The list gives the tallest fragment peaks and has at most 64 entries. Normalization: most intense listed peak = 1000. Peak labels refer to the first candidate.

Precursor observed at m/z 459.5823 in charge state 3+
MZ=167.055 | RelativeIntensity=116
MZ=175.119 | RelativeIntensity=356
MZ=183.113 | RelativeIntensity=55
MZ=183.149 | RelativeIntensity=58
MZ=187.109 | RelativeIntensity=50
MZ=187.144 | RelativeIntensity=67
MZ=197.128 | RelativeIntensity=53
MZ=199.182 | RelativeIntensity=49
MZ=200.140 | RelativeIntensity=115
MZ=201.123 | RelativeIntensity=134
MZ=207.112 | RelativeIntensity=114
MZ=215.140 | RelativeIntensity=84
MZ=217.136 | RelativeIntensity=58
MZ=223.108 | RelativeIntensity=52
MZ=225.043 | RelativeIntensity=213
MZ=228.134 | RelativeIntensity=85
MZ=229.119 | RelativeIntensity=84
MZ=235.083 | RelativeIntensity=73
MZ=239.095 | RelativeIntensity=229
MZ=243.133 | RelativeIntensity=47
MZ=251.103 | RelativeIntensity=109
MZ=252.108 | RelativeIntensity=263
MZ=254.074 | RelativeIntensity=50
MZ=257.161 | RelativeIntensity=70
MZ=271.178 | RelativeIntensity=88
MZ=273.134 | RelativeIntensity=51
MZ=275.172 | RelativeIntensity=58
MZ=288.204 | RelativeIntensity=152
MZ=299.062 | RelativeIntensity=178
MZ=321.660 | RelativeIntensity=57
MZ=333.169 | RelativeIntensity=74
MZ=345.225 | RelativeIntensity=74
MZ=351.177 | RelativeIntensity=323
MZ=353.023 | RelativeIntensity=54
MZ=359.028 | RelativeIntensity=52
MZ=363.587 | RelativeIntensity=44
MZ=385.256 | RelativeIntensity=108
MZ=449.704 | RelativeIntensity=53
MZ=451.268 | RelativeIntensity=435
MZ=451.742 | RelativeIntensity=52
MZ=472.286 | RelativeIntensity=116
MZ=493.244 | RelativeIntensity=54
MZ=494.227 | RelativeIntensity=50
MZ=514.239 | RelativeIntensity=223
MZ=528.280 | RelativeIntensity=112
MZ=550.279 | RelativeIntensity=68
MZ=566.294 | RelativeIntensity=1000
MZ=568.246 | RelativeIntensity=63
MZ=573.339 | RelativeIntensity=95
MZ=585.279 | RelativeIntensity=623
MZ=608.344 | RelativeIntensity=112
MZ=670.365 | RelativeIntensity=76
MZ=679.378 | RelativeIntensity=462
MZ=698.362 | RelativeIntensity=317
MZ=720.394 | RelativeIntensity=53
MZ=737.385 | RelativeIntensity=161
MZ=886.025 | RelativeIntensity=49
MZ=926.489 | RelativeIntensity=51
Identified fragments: [(175.119, "y1 +R"), (288.204, "y2 +L"), (451.268, "y3 +Y"), (566.294, "y4 +D"), (679.378, "y5 +L"), (252.108, "b2 +NH"), (351.177, "b3 +V"), (514.239, "b4 +Y"), (585.279, "b5 +A"), (698.362, "b6 +L"), (271.178, "y2-NH3"), (235.083, "b2-NH3"), (333.169, "b3-H2O"), (568.246, "b5-NH3"), (670.365, "a6"), (201.123, "internal-LD-CO"), (229.119, "internal-LD")]
Match: NHVYALLDYLR
Chance of being right: 0.99
Modified residues: none
Chemical formula: C64H97N17O17
Monoisotopic mass: 1375.7248 Da
Precursor mass error: +0.2 ppm
Bond coverage: 9 of 10
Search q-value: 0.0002
Protein match: Uncharacterized protein aq_271 (aq_271, O66628)
Residues: 16-26
Peptide ends: one end was not made by the enzyme

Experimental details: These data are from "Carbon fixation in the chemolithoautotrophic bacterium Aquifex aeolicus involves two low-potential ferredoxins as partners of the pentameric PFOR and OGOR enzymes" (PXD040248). The biological source of the sample is Aquifex aeolicus. Sample conditions: strain: VF5; material: cells; medium: SME mineral medium with thiosulfate under H2/CO2; time: late exponential phase; extract: total protein extract (5% SDS), S-Trap digestion. Protease used: trypsin. Acquired on Q Exactive with HCD.